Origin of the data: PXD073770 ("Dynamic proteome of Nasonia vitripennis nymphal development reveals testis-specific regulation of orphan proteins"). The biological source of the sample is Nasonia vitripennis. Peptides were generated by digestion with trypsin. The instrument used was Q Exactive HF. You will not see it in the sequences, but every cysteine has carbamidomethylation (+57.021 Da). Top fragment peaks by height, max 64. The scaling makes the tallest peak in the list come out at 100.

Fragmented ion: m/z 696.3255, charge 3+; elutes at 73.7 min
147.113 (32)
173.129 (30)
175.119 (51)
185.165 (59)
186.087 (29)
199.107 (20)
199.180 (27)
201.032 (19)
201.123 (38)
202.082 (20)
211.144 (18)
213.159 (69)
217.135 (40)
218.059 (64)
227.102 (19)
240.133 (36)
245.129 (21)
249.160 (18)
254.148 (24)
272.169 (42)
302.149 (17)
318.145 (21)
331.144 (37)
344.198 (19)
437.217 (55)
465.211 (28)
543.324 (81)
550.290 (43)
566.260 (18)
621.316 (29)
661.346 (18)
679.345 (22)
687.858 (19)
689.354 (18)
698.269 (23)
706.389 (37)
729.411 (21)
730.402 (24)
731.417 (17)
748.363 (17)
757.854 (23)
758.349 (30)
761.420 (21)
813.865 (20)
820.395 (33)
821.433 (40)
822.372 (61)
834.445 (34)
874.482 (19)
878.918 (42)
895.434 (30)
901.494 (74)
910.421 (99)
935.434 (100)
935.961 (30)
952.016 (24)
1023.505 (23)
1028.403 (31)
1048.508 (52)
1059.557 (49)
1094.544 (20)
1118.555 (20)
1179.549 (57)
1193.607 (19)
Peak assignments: 175.119 (y1 +R); 543.324 (y5); 272.169 (y5++); 706.389 (y6 +Y); 834.445 (y7 +Q); 1059.557 (y9 +PQ); 757.854 (y13++); 822.372 (y14++ +E); 878.918 (y15++ +I); 218.059 (b2 +GC); 331.144 (b3 +L); 1028.403 (b9); 689.354 (y6-NH3); 1179.549 (y10-NH3); 813.865 (y14-NH3++); 758.349 (y13++ 13C)
Interpretation: GCLIENGFDPQQYPTGLR plus a sodium ion in place of a proton (+21.982 Da), site not determined
Probability: 90%
Runners-up: none found
Taxon: Nasonia vitripennis
Precursor neutral mass: 2085.955 Da